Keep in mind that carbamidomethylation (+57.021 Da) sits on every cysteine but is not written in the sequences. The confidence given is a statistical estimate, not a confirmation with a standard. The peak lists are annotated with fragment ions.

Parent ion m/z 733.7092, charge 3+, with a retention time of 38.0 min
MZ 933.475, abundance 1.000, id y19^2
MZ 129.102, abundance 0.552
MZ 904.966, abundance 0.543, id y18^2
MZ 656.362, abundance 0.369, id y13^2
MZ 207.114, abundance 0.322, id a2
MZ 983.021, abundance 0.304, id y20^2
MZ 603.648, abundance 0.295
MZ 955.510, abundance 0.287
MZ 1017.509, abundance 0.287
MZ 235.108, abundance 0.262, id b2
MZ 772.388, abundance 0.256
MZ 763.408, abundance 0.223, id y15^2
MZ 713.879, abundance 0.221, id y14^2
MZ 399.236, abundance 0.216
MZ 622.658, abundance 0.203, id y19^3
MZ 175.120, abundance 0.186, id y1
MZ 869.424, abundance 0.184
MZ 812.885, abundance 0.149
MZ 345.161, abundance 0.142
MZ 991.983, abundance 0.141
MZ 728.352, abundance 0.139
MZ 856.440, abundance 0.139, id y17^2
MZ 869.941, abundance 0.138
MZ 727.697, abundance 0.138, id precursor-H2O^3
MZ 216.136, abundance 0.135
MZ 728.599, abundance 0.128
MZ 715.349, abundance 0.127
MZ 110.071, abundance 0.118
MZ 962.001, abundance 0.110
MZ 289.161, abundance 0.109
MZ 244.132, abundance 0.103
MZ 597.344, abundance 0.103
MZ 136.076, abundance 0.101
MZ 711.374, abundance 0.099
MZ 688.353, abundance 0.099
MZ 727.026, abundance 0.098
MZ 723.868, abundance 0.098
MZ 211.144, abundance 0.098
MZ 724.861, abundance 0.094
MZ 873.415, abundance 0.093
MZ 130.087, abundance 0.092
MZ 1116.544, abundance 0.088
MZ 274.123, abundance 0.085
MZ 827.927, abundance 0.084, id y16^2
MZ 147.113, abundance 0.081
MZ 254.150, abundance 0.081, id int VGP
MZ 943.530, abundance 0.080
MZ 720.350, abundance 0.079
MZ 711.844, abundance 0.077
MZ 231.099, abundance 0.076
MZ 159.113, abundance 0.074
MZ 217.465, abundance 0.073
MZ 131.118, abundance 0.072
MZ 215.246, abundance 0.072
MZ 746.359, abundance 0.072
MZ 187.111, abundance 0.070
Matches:
#1 SFVGPGEVDGPGRVVQTSPSAR [fairly high]
Chemical formula: C94H151N29O32
Monoisotopic mass: 2198.1080 Da
Error: -1.0 ppm
Share of listed intensity explained: 42%
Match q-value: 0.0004
Observed mass: 2198.106 Da

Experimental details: Organisms in this study: Homo sapiens and Mus musculus. Conditions of this sample: strain: C57BL/6; material: cerebellum; genotype: wild type; extract: whole tissue lysate (8 M urea); method: Orbitrap Exploris 480. Enzyme: trypsin. Peptide fragmentation: HCD.